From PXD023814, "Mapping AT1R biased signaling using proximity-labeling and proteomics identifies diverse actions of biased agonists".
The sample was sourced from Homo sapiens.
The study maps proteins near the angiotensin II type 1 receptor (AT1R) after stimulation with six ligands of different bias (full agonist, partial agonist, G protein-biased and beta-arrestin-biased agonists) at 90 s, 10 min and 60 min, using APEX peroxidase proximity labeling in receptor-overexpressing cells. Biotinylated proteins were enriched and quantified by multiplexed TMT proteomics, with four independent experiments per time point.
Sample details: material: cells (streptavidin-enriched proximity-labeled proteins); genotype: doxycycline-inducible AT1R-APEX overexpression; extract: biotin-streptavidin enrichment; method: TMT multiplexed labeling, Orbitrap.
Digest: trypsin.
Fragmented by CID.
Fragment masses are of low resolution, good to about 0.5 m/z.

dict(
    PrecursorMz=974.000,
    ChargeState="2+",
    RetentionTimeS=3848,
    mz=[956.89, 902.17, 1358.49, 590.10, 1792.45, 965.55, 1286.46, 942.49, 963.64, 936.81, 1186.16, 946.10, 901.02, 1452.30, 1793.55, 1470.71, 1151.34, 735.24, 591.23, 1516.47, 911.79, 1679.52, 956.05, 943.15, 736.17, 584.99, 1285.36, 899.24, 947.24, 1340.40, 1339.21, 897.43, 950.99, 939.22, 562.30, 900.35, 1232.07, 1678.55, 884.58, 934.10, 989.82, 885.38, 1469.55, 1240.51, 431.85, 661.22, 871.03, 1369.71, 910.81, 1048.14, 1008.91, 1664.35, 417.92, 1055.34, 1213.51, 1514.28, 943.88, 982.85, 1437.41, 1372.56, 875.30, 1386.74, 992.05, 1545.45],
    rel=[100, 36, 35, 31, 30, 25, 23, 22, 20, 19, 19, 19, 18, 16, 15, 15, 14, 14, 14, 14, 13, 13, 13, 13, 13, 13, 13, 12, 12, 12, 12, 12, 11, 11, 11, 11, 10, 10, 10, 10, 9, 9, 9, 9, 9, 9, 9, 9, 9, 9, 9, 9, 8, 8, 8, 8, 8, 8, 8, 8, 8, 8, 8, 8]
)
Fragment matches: b4+ = 590.10, b7+ = 899.24, b12+ = 1386.74, a4+ = 562.30, b4+ isotope = 591.23
Peptide call: [+229.1629]-TTGTPPDSSLVTYELH - 55%; else anything else - 45%